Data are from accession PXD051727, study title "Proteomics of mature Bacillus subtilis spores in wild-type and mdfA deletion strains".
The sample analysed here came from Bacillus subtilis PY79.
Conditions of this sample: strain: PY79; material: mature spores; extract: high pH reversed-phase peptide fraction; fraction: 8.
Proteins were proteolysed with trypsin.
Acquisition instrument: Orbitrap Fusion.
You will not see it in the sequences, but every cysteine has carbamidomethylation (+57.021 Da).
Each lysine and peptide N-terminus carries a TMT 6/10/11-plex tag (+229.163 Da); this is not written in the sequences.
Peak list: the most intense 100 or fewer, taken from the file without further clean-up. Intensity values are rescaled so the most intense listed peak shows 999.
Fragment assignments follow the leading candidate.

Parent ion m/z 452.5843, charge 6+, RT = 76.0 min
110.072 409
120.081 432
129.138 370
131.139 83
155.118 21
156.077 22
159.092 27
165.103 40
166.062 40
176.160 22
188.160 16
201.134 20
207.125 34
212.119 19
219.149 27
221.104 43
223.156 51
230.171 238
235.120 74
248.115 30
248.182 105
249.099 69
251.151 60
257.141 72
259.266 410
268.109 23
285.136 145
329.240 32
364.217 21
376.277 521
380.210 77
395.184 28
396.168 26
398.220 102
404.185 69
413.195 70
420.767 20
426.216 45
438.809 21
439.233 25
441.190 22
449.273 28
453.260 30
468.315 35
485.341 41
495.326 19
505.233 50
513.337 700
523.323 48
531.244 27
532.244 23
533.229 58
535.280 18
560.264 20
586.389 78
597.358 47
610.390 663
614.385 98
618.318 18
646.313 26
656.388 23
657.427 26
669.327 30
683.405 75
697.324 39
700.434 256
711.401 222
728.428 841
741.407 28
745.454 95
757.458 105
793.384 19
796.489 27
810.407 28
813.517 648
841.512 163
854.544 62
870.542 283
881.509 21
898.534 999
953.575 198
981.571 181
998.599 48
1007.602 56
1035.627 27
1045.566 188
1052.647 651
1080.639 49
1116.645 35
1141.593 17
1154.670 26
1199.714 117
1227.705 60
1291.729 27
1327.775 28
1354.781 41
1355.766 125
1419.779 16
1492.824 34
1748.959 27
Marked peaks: 110.072 (imm. H) | 120.081 (imm. F) | 129.138 (tag reporter) | 131.139 (tag reporter) | 207.125 (int. PH-CO) | 223.156 (int. HL-CO) | 230.171 (tag ion) | 235.120 (int. PH) | 251.151 (int. HL) | 257.141 (int. HF-CO) | 285.136 (int. HF) | 329.240 (b1+) | 376.277 (y1+) | 398.220 (int. FHL) | 413.195 (int. FQH) | 468.315 (b2-NH3+) | 485.341 (b2+) | 495.326 (y2-H2O+) | 513.337 (y2+) | 535.280 (int. HFHL) | 560.264 (int. FQHF) | 586.389 (a3+) | 597.358 (b3-NH3+) | 610.390 (y3+) | 614.385 (b3+) | 700.434 (a4+) | 711.401 (b4-NH3+) | 728.428 (b4+) | 757.458 (y4+) | 813.517 (a5+) | 841.512 (b5+) | 870.542 (y5+) | 881.509 (b6-NH3+) | 898.534 (b6+) | 981.571 (b7-CH4SO+) | 1007.602 (y6+) | 1045.566 (b7+) | 1080.639 (b8-CH4SO+) | 1154.670 (y7+) | 1227.705 (b9-CH4SO+) | 1291.729 (y8+) | 1355.766 (b10-CH4SO+) | 1419.779 (b10+) | 1492.824 (b11-CH4SO+) | 1748.959 (y12-CH4SO+)
Assignment: VRENIGM[Oxidation]VFQHFHLFPHK (0.99)
Modified residues: oxidation on M7
Formula: C121[13C]8H194N32[15N]2O28S
Precursor mass error: -4.1 ppm
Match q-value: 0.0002
Protein match: Arginine transport ATP-binding protein ArtM (artM, P54537)
Residues: 75-92
Neutral mass: 2709.462 Da